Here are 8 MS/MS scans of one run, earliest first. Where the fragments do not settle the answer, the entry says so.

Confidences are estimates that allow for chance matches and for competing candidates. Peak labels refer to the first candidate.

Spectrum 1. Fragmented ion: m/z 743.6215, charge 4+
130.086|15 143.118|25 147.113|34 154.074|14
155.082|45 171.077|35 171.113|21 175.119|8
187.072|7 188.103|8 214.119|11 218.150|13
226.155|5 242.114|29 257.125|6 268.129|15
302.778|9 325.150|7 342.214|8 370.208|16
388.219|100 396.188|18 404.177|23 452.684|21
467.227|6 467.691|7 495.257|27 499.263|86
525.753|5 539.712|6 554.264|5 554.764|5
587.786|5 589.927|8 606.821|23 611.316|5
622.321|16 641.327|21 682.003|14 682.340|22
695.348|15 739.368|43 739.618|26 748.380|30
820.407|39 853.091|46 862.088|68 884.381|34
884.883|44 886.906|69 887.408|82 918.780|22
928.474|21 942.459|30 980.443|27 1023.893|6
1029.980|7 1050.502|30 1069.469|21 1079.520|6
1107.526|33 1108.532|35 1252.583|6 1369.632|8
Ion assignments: 130.086 [y1-NH3+] | 143.118 [internal GL-CO] | 147.113 [y1+] | 155.082 [b2+] | 171.077 [internal P(ox)G] | 171.113 [internal GL] | 187.072 [internal GE] | 218.150 [y2+] | 226.155 [internal PK] | 242.114 [internal GSP] | 268.129 [internal P(ox)GP] | 370.208 [y4-H2O+] | 388.219 [y4+] | 396.188 [internal P(ox)GPAG] | 525.753 [b12++] | 554.264 [b13++] | 554.764 [b13++ isotope] | 606.821 [y13++] | 622.321 [y20+++] | 641.327 [y21+++] | 682.003 [b23+++] | 682.340 [b23+++ isotope] | 695.348 [b16++] | 739.368 [precursor-NH3++++] | 739.618 [precursor-NH3++++ isotope] | 748.380 [y16++] | 820.407 [y18++] | 862.088 [b29+++] | 918.780 [b31+++] | 928.474 [y10+] | 942.459 [b32+++] | 1050.502 [b12+] | 1079.520 [a13+] | 1107.526 [b13+] | 1108.532 [b13+ isotope]
Sequences that fit:
1) GPAGERGSP(ox)GPAGPKGSPGEAGRP(ox)GEAGLP(ox)GAK (speculative, 25%)
2) GP(ox)AGERGSPGPAGPKGSPGEAGRP(ox)GEAGLP(ox)GAK (speculative, 5%)
3) anything else (fair, 70%)
The doubt is over which residue is modified.

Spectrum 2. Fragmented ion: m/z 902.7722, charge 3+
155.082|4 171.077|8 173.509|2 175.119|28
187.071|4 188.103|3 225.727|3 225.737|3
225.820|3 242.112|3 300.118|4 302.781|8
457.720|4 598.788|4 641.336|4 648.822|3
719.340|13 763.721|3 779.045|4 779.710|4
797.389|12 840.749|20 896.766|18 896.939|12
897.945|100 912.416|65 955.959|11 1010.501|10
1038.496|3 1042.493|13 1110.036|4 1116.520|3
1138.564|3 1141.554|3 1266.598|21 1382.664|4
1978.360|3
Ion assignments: 155.082 [internal GP] | 171.077 [internal P(ox)G] | 175.119 [y1+] | 187.071 [b2+] | 242.112 [internal GAP(ox)] | 457.720 [y10++] | 598.788 [b12++] | 719.340 [b15++] | 797.389 [b8+] | 840.749 [y28+++] | 896.766 [precursor-H2O+++] | 896.939 [b20++] | 897.945 [y21++] | 912.416 [b9+] | 1042.493 [y12+] | 1110.036 [y25-NH3++] | 1141.554 [y13+] | 1266.598 [b29++] | 1382.664 [y16+]
Sequences that fit:
1) GEIGNP(ox)GRDGARGAP(ox)GAVGAP(ox)GPAGATGDR (speculative, 35%)
2) anything else (fair, 65%)

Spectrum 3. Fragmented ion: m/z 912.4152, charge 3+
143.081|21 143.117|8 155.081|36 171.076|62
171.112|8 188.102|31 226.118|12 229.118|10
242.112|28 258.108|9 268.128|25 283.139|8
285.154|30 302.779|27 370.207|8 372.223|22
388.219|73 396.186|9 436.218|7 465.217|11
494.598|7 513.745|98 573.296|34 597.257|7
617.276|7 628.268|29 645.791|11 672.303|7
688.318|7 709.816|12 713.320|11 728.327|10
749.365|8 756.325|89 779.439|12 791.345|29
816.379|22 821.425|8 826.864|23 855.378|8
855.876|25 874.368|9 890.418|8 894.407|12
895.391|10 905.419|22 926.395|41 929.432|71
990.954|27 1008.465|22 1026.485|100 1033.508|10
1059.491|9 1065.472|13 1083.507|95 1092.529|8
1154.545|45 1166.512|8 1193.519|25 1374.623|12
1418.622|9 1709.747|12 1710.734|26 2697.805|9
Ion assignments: 143.081 [internal P(ox)G-CO] | 155.081 [internal GP] | 171.076 [internal P(ox)G] | 226.118 [internal AGP] | 242.112 [b3+] | 268.128 [internal P(ox)GP] | 370.207 [y4-H2O+] | 388.219 [y4+] | 465.217 [y10++] | 513.745 [y11++] | 573.296 [y6+] | 597.257 [b13++] | 628.268 [internal P(ox)GDRGE] | 688.318 [y7+] | 728.327 [a8+] | 756.325 [b8+] | 791.345 [b17++] | 816.379 [y9+] | 826.864 [b18++] | 855.378 [b19++] | 895.391 [b20-NH3++] | 905.419 [y20++] | 926.395 [b10+] | 929.432 [y10+] | 1008.465 [y11-H2O+] | 1026.485 [y11+] | 1083.507 [y12+] | 1154.545 [y13+] | 1193.519 [b13+] | 1709.747 [b19+]
Sequences that fit:
1) GAP(ox)GDRGEP(ox)GPP(ox)GP(ox)AGFAGPP(ox)GADGQP(ox)GAK (speculative, 35%)
2) anything else (fair, 65%)

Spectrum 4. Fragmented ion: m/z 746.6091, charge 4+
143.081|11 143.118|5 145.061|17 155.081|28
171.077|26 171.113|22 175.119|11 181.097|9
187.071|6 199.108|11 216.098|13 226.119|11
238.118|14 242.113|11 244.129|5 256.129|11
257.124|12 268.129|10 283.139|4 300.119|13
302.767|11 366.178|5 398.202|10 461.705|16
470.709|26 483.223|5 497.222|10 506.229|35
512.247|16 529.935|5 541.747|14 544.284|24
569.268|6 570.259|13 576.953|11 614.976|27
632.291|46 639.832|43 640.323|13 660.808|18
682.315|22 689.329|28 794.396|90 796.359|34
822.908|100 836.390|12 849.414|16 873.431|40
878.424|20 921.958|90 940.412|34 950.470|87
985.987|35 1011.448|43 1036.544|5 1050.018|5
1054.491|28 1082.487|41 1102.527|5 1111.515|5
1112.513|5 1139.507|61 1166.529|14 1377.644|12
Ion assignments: 187.071 [b2+] | 216.098 [internal SGA] | 226.119 [internal AGP] | 238.118 [internal GPT-H2O] | 242.113 [internal GPS] | 244.129 [y2-NH3+] | 256.129 [internal GPT] | 257.124 [internal GAAG] | 268.129 [internal GPP(ox)] | 300.119 [internal P(ox)GE] | 461.705 [b10-H2O++] | 470.709 [b10++] | 497.222 [b11-H2O++] | 506.229 [b11++] | 512.247 [y5-H2O+] | 541.747 [b12++] | 569.268 [y6-H2O+] | 570.259 [b13++] | 796.359 [b8+] | 940.412 [b10+] | 1011.448 [b11+] | 1054.491 [a12+] | 1082.487 [b12+] | 1111.515 [a13+] | 1112.513 [a13+ isotope] | 1139.507 [b13+]
Sequences that fit:
1) GERGPP(ox)GESGAAGPTGPIGSRGPSGPPGPDGNK (speculative, 35%)
2) GERGP(ox)PGESGAAGPTGPIGSRGPSGPPGPDGNK (speculative, 5%)
3) anything else (tentative, 60%)
The doubt is over which residue is modified.

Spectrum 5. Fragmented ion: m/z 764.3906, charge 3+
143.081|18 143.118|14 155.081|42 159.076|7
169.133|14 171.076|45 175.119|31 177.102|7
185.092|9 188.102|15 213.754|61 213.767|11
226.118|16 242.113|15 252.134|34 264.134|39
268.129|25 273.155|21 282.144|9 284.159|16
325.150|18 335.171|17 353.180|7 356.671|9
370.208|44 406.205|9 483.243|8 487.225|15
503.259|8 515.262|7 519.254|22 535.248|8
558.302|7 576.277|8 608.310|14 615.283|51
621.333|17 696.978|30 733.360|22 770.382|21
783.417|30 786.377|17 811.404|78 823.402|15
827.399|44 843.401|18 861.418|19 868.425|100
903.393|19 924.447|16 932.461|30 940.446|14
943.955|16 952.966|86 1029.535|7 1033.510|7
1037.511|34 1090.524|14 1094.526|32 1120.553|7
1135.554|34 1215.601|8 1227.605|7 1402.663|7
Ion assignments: 155.081 [b2+] | 252.134 [b3+] | 284.159 [y3-NH3+] | 406.205 [b5+] | 535.248 [b6+] | 786.377 [b9+] | 843.401 [b10+] | 1120.553 [y12+]
Sequences that fit:
1) GPPGPEGPPGISKEGPPGDPGLPGK (speculative, 35%)
2) anything else (fair, 65%)

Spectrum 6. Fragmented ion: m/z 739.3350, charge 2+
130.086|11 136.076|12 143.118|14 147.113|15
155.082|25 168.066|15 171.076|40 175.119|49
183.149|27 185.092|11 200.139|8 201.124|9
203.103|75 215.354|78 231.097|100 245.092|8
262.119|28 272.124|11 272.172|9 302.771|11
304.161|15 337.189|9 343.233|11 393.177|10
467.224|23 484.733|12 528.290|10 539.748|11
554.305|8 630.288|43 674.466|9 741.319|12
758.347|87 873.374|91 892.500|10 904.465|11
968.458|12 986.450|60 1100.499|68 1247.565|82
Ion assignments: 136.076 [imm(Y)] | 175.119 [y1+] | 203.103 [a2+] | 231.097 [b2+] | 262.119 [internal FN] | 304.161 [y2+] | 467.224 [y3+] | 630.288 [y4+] | 741.319 [y5-NH3+] | 758.347 [y5+] | 873.374 [y6+] | 986.450 [y7+] | 1100.499 [y8+] | 1247.565 [y9+]
Sequences that fit:
1) TEFNLN(deam)QYYQ(deam)R (firm, 98%)
Precursor mass error: +2.2 ppm
Share of listed intensity explained: 65%
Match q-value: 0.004

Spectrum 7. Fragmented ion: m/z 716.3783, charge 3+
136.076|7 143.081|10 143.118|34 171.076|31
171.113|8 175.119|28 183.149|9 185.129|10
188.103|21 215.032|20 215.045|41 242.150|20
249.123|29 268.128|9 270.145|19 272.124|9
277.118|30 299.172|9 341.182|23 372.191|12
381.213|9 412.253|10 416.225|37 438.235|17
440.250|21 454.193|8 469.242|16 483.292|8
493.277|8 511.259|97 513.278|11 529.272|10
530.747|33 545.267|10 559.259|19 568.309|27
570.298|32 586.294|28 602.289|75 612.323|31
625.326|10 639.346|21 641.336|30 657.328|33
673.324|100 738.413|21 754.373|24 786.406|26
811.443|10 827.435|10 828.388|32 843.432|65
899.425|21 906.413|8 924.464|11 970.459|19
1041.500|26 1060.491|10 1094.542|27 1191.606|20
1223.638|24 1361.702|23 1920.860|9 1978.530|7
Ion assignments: 143.118 [a2+] | 171.113 [b2+] | 175.119 [y1+] | 242.150 [internal GIA] | 270.145 [internal P(ox)GV] | 299.172 [internal VAGA] | 341.182 [b4+] | 412.253 [a5+] | 416.225 [y4+] | 440.250 [b5+] | 469.242 [internal P(ox)GVAGA] | 493.277 [b6-H2O+] | 529.272 [y5+] | 568.309 [b7+] | 586.294 [y6+] | 612.323 [y13++] | 639.346 [b8+] | 657.328 [y7+] | 738.413 [b9+] | 827.435 [y9+] | 1094.542 [b13+] | 1223.638 [y13+]
Sequences that fit:
1) GLP(ox)GVAGAVGEP(ox)GP(ox)LGIAGP(ox)P(ox)GAR (fair, 70%)
2) anything else (speculative, 30%)

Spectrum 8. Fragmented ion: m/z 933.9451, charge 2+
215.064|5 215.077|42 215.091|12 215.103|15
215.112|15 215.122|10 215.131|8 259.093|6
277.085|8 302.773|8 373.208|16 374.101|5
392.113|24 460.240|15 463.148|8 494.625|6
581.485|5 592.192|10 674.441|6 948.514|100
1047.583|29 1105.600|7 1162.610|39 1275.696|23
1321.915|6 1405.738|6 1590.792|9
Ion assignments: 215.103 [internal DV] | 277.085 [b2+] | 374.101 [b3-H2O+] | 392.113 [b3+] | 463.148 [b4+] | 592.192 [b5+] | 948.514 [y8+] | 1047.583 [y9+] | 1162.610 [y10+] | 1275.696 [y11+] | 1590.792 [y14+]
Sequences that fit:
1) M(ox)EN(deam)AELDVPIQ(deam)SVFTR (good, 90%)
Precursor mass error: +2.1 ppm
Share of listed intensity explained: 61%

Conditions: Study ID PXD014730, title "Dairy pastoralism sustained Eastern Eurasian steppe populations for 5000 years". Species of origin: Homo sapiens. The enzyme used for digestion was trypsin. For these measurements the instrument was Q Exactive.